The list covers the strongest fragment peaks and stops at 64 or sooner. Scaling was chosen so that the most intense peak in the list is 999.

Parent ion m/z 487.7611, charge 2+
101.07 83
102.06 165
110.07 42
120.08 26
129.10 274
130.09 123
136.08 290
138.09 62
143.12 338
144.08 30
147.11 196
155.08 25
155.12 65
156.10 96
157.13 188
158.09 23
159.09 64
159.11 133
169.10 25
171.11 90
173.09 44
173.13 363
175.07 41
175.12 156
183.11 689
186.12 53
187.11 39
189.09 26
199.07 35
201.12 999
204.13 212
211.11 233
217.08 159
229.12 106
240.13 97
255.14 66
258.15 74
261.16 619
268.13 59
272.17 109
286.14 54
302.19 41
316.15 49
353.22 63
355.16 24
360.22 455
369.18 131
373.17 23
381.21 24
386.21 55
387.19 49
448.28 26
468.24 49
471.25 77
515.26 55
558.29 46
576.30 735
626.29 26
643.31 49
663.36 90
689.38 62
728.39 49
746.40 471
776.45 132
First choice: EVGLSEVGGK [high]
Modifications: none | Molecular formula: C41H71N11O16 | Monoisotopic mass: 973.5080 Da | Error: -0.4 ppm | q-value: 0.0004 | Observed mass: 973.508 Da
Ion assignments: 102.06 [a1], 129.10 [y1-H2O], 130.09 [y1-NH3], 143.12 [int GL-CO], 147.11 [y1], 171.11 [int GL], 186.12 [y2-H2O], 187.11 [y2-NH3], 189.09 [int SE-CO], 199.07 [int SE-H2O], 201.12 [a2], 204.13 [y2], 211.11 [b2-H2O], 217.08 [int SE], 229.12 [b2], 258.15 [a3], 261.16 [y3], 268.13 [b3-H2O], 286.14 [b3], 316.15 [int SEV], 360.22 [y4], 373.17 [int SEVG], 381.21 [b4-H2O], 387.19 [int GLSE], 468.24 [b5-H2O], 471.25 [y5-H2O], 558.29 [y6-H2O], 576.30 [y6], 689.38 [y7], 728.39 [y8-H2O], 746.40 [y8]

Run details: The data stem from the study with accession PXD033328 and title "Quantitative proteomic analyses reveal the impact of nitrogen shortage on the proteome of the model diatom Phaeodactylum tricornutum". Species of origin: Phaeodactylum tricornutum. The peptides result from digestion with trypsin. Acquisition details: instrument Q Exactive HF, fragmentation HCD.